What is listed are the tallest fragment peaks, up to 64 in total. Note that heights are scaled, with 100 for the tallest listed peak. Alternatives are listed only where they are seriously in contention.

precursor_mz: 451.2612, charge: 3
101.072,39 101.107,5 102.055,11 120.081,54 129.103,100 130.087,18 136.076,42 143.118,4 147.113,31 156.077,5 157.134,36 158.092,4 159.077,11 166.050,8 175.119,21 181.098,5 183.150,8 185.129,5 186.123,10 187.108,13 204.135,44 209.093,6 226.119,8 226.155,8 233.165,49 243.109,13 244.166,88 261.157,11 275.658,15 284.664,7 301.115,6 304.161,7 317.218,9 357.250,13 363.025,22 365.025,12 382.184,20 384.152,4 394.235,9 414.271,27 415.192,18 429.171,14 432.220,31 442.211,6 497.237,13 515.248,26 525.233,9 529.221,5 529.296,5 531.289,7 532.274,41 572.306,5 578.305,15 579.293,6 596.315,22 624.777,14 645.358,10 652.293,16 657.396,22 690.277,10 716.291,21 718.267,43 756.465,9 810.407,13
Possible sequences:
#1 ENRPVVDK[Carbamidomethyl]PIK (0.30)
#2 ENRPVVDKPIK[Carbamidomethyl] (0.25)
#3 ENRPVVD[Carbamidomethyl]KPIK (0.15)
These differ only in where the modification sits.
Neutral mass: 1350.762 Da
What each peak is (first sequence): 101.11 is immonium K, 102.06 is a1, 129.10 is y1-18, 130.09 is y1-17, 147.11 is y1, 357.25 is y3, 382.18 is b3-18, 497.24 is b4, 578.31 is b5-18, 579.29 is b5-17, 596.32 is b5, 657.40 is y5, 756.47 is y6, 810.41 is b7

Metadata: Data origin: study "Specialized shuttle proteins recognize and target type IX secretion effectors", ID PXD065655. Sampled organism(s): Flavobacterium johnsoniae. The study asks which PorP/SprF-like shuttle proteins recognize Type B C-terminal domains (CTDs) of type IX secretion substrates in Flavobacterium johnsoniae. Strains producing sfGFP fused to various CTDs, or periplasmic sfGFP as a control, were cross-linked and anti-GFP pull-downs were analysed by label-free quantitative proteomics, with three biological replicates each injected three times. The sample: strain: CJ1827 (streptomycin-resistant derivative of ATCC 17061); material: cell lysate; medium: Casitone Yeast Extract (CYE); extract: anti-GFP co-immunoprecipitation after DSSO cross-linking. Enzyme used for proteolysis: trypsin. Measurements were performed with Q Exactive Plus as the instrument. The peak lists were processed by MaxQuant, which moves fragments of known charge to their 1+ m/z.